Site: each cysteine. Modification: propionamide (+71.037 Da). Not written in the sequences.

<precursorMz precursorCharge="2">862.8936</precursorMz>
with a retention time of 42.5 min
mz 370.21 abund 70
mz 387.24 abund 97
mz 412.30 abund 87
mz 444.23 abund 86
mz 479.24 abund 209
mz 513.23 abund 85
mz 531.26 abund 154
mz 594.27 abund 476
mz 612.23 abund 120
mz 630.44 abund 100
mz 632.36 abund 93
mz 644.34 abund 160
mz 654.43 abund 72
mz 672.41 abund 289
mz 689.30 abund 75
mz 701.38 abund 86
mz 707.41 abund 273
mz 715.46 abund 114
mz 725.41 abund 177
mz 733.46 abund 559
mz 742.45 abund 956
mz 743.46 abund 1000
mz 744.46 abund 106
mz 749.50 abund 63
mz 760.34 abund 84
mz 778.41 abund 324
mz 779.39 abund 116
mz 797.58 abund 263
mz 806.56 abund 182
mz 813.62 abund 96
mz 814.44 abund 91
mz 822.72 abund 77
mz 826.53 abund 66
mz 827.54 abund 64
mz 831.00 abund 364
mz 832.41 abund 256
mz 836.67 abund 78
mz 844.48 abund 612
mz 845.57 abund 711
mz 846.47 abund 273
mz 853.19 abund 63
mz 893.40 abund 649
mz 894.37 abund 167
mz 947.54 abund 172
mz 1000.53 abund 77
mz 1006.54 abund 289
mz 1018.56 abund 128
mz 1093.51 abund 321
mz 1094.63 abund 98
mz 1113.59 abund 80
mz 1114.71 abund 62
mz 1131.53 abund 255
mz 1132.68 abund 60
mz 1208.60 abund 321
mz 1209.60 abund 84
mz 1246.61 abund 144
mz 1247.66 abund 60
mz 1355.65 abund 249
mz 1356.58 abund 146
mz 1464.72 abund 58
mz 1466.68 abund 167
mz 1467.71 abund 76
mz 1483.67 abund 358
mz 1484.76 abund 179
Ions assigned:
y4	479.24
y5	594.27
y6	707.41
y7	778.41
y8	893.40
y9	1006.54
y10	1093.51
y11	1208.60
y12	1355.65
y13	1483.67
y13++	742.45
y14++	806.56
b3	370.21
b5	632.36
b7	832.41
b8	947.54
b9	1018.56
b10	1131.53
b11	1246.61
b13	1464.72
y6-H2O	689.30
y13-NH3	1466.68
y13-H2O++	733.46
b6-H2O	701.38
b9-H2O	1000.53
b10-H2O	1113.59
y7 13C	779.39
y8 13C	894.37
y10 13C	1094.63
b10-H2O 13C	1114.71
b10 13C	1132.68
y11 13C	1209.60
b11 13C	1247.66
y12 13C	1356.58
y13-NH3 13C	1467.71
y13 13C	1484.76
Peptide candidates:
1) IQQM(+15.99)DSIDALDSMNK (confident)
Modifications: oxidation on M4
Precursor error: -1.8 ppm
Intensity explained: 59%
Bonds covered: 12 of 14

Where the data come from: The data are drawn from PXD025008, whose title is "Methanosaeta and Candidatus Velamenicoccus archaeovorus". Experimental condition: run type: fraction series; organism: Methanosaeta and Candidatus Velamenicoccus archaeovorus (enrichment culture); material: cells; medium: methanogenic medium with limonene as carbon source; extract: 10 000 S pellet (10kS cells); fraction: gel slice 04. Cleavage enzyme: trypsin. Recorded with CID fragmentation (instrument: LTQ Orbitrap Velos). Fragment masses are of low resolution, good to about 0.5 m/z.